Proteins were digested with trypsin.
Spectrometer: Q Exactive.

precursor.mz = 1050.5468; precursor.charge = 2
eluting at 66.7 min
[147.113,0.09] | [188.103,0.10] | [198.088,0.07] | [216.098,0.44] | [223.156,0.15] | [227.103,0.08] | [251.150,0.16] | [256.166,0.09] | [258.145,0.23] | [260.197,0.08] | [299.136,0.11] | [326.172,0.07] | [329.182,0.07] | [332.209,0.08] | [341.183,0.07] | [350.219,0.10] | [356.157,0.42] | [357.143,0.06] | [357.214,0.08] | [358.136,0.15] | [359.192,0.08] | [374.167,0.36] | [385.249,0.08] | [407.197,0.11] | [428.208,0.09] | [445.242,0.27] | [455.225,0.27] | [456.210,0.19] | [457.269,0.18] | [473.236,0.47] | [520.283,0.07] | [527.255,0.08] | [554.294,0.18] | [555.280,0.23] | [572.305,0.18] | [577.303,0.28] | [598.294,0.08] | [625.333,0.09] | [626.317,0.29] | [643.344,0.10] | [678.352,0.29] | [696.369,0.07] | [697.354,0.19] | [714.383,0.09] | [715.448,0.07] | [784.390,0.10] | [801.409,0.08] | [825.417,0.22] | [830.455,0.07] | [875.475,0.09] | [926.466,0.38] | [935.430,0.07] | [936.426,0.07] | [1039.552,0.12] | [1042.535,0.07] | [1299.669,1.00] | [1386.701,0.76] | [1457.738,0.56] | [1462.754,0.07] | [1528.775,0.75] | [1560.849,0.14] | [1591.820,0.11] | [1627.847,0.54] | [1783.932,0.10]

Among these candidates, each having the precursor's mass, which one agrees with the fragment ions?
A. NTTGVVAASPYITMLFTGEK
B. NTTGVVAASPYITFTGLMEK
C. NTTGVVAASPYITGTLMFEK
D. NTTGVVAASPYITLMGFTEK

B, peptide NTTGVVAASPYITFTGLMEK.

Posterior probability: 0.90
Peak labels:
  147.11 y1
  407.20 y3
  520.28 y4
  577.30 y5
  678.35 y6
  825.42 y7
  926.47 y8
  1039.55 y9
  1299.67 y11
  1386.70 y12
  1457.74 y13
  1528.78 y14
  1627.85 y15
  1783.93 y17
  216.10 b2
  374.17 b4
  473.24 b5
  572.31 b6
  643.34 b7
  714.38 b8
  801.41 b9
  258.15 y2-H2O
  198.09 b2-H2O
  299.14 b3-H2O
  356.16 b4-H2O
  357.14 b4-NH3
  455.23 b5-H2O
  456.21 b5-NH3
  554.29 b6-H2O
  555.28 b6-NH3
  625.33 b7-H2O
  626.32 b7-NH3
  696.37 b8-H2O
  697.35 b8-NH3
  784.39 b9-NH3
  188.10 a2
  445.24 a5
  256.17 int(GVV)
  329.18 int(VAAS)
  357.21 int(TGVV)
  359.19 int(TTGV)